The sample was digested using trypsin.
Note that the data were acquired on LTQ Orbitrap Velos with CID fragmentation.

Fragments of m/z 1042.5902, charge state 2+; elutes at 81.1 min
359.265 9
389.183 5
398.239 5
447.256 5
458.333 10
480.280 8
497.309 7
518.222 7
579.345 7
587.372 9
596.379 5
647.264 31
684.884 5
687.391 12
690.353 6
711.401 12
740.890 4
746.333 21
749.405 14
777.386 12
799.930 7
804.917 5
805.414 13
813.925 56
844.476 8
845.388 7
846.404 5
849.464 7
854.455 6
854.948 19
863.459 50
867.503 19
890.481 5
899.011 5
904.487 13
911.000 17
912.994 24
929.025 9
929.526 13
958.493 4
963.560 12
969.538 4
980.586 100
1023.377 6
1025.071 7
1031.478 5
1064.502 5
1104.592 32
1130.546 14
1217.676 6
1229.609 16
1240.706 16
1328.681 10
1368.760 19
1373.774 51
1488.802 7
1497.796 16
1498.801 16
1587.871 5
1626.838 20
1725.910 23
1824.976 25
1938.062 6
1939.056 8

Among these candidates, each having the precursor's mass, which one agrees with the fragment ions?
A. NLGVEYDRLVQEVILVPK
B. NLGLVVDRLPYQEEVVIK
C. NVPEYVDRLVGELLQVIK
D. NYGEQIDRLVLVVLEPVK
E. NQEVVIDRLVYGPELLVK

Result: B, NLGLVVDRLPYQEEVVIK. Matched ions (b and y): 3 for A, 30 for B, 7 for C, 2 for D and 5 for E.

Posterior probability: 0.99
Fragment annotation: 980.59 b9, 813.93 b14^2, 1373.77 y11, 863.46 b15^2, 1104.59 y9, 647.26 int PYQEE, 1824.98 b16, 912.99 b16^2, 1725.91 b15, 746.33 int PYQEEV, 1626.84 b14, 1368.76 b12, 867.50 b8, 854.95 b15-NH3^2, 1498.80 b13 13C, 1497.80 b13, 1240.71 b11, 749.41 b13^2, 929.53 y16^2 13C, 904.49 b16-NH3^2, 805.41 b14-NH3^2, 963.56 b9-NH3, 687.39 y11^2, 711.40 b7, 458.33 y4, 929.03 y16^2, 587.37 y5, 359.27 y3, 1939.06 b17 13C, 844.48 y7, 480.28 b5-NH3, 497.31 b5, 518.22 int PYQE, 1488.80 y12, 579.35 b6-NH3, 1217.68 y10, 854.46 b15-H2O^2, 1938.06 b17, 596.38 b6, 1587.87 y13, 398.24 b4, 684.88 b12^2, 804.92 b14-H2O^2, 389.18 int PYQ, 969.54 b17^2, 740.89 b13-NH3^2